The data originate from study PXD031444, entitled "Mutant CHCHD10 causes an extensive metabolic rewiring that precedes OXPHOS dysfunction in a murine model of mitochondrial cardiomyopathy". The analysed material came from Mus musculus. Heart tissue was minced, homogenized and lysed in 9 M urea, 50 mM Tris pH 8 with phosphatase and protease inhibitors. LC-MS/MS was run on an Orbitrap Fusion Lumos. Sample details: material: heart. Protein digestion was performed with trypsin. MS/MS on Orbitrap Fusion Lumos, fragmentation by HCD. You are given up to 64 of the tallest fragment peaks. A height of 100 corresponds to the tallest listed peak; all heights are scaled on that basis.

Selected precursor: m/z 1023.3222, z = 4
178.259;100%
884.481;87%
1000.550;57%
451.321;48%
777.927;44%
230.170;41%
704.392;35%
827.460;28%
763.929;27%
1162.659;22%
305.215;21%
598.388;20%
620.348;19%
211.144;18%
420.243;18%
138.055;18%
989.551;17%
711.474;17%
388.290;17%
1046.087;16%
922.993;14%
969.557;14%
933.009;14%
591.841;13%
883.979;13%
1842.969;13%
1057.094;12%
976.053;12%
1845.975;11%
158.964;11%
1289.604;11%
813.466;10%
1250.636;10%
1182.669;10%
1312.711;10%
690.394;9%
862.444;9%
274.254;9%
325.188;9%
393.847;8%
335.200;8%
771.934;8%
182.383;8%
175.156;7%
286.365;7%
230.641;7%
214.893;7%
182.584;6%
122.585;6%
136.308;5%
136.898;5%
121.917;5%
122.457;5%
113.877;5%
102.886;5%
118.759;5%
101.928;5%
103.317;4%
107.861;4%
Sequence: [TMTpro]-DSENK[TMTpro]GPAFVNPLIPENK[TMTpro]EEEELFK[TMTpro] (99%)
Modified residues: a TMTpro tag on the N-terminus, a TMTpro tag on K5, a TMTpro tag on K18 and a TMTpro tag on K25
Molecular formula: C160[13C]28H297N35[15N]8O56
Error: +4.4 ppm
Intensity explained: 52%
Cleavages seen: 14 of 24
Residues whose order the peaks leave open: S2-K5, P7-A8, P15-E20
Identified fragments: 211.14 = int(PL) | 305.22 = whole tag | 325.19 = int(NPL) | 420.24 = b1 | 451.32 = y1 | 591.84 = b5^2 | 598.39 = y2 | 620.35 = b6^2 | 704.39 = b8^2 | 711.47 = y3 | 777.93 = b9^2 | 827.46 = b10^2 | 884.48 = b11^2 | 933.01 = b12^2 | 969.56 = y5 | 989.55 = b13^2 | 1000.55 = y11^2 | 1046.09 = b14^2 | 1057.09 = y12^2 | 1182.67 = b5